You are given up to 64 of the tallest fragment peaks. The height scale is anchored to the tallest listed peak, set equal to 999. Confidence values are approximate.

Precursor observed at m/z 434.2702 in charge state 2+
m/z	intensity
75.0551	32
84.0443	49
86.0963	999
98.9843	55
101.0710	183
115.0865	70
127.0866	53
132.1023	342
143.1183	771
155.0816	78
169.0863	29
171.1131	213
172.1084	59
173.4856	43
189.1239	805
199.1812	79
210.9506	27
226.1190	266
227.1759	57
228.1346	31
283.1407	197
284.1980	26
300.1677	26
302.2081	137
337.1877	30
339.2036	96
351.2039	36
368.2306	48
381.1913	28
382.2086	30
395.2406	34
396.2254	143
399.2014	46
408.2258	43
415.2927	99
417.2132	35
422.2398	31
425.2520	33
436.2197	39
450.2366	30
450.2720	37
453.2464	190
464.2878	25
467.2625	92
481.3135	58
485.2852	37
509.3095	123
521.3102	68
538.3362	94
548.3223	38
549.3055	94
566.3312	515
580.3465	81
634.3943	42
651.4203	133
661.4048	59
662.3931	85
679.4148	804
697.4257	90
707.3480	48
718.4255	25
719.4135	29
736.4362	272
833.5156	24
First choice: AVGPQLIGI, probability 99%
PTMs: none
Formula: C40H70N10O11
Precursor error: +3.8 ppm
Bond coverage: 6 of 8
Protein: Intraflagellar transport protein 172 homolog (IFT172, Q9UG01)
Neutral mass: 866.526 Da
Stretches of unproven order: A1-V2, P4-Q5
Ion assignments:
86.10,imm(L/I)
189.12,y2
679.41,b7
143.12,a2
566.33,b6
132.10,y1
736.44,b8
226.12,internal PQ
171.11,b2
283.14,internal GPQ
453.25,b5
101.07,imm(Q)
396.23,internal GPQL
302.21,y3
651.42,a7
509.31,internal PQLIG
415.29,y4
339.20,internal PQL
538.34,a6
549.31,b6-NH3
697.43,y7
662.39,b7-NH3
199.18,internal LI-CO
155.08,internal GP
661.40,b7-H2O
227.18,internal LI
127.09,internal GP-CO
84.04,imm(Q-NH3)
436.22,b5-NH3
548.32,b6-H2O
425.25,a5
228.13,b3
382.21,internal VGPQ
719.41,b8-NH3
284.20,y3-H2O
718.43,b8-H2O

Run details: The sample was prepared from Homo sapiens. Sample conditions: run type: fraction series; strain: SK-N-MC expressing HLA-A*02:01; material: cells; health: Ewing sarcoma; treatment: untreated; extract: HLA class I peptides (bb7.2 immunoprecipitation); fraction: 6. Note that the peptides were measured with no protease digestion. Mass spectrometer: Orbitrap Fusion.